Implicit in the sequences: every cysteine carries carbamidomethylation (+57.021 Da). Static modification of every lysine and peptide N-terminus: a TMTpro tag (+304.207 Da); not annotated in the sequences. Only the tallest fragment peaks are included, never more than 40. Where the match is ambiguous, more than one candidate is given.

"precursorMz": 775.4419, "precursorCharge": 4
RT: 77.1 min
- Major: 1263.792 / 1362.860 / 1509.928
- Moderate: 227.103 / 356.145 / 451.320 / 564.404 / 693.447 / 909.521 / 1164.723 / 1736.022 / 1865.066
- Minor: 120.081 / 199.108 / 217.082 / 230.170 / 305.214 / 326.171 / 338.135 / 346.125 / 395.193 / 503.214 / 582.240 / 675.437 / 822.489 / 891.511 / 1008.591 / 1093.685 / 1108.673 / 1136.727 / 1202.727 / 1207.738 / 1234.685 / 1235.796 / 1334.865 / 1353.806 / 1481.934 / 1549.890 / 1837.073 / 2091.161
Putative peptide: IKNEAVVFPEEPEVSEELK
How sure: 0.99
PTMs: only the fixed ones
Matched intensity: 97%
Backbone bonds with an ion: 13 of 18
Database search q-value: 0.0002
Protein match: Calcium/calmodulin-dependent protein kinase kinase 1 (Camkk1, P97756)
Position in protein: 365-383
Observed mass: 3097.738 Da
Interpreted peaks: 1362.86: b7, 1509.93: b8, 1263.79: b6, 451.32: y1, 1164.72: b5, 1865.07: b11, 227.10: internal PE, 564.40: y2, 909.52: y5, 693.45: y3, 356.15: internal PEE, 1736.02: b10, 1481.93: a8, 1093.69: b4, 199.11: internal PE-CO, 822.49: y4, 1235.80: a6, 120.08: Imm-F, 1234.69: y8, 326.17: internal PEV, 1008.59: y6, 582.24: internal PEEPE, 1334.87: a7, 217.08: internal SE, 503.21: internal FPEE, 2091.16: b13, 1837.07: a11, 346.13: internal SEE, 675.44: y3-H2O, 338.14: internal PEE-H2O, 891.51: y5-H2O, 1136.73: a5, 305.21: cleaved tag

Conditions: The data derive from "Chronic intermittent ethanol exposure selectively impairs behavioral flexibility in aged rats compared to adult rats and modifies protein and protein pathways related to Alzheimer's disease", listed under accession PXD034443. In terms of species, the sample is from Rattus norvegicus. Proteolysis: trypsin. The data come from Q Exactive HF.